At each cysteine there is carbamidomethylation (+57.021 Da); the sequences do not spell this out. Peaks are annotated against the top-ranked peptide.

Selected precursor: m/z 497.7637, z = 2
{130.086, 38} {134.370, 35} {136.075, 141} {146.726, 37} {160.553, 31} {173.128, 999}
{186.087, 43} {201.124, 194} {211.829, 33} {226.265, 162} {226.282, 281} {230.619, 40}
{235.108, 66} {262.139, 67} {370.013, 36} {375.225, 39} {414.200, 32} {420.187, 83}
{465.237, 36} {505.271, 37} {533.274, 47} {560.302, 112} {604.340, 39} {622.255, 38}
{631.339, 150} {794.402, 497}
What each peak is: y2 +DK 262.139; y3 +I 375.225; y5 +AN 560.302; y6 +A 631.339; y7 +Y 794.402; b2 +TV 201.124; y1-NH3 130.086; a2 173.128; int AN 186.087; int YA 235.108; int ANID 414.200; int YAAN 420.187; imm Y 136.075
Candidates:
  TVYAANIDK | 99%
Chemical formula: C44H71N11O15; Calculated monoisotopic mass: 993.5131 Da; Precursor error: -0.3 ppm; Share of listed intensity explained: 74%; Protein: RRM domain-containing protein (CHLRE_10g439700v5, A8IIL8); Species: Chlamydomonas reinhardtii; Neutral mass: 993.513 Da; Residues the ladder does not order: T1-V2, A5-N6, D8-K9

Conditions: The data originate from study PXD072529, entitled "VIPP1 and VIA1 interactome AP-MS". The study's record names Synechocystis sp. PCC 6803 and Chlamydomonas reinhardtii. The sample: extract: co-immunoprecipitation eluate, in-gel trypsin digest. Proteins were digested with trypsin. Fragmentation was done with HCD.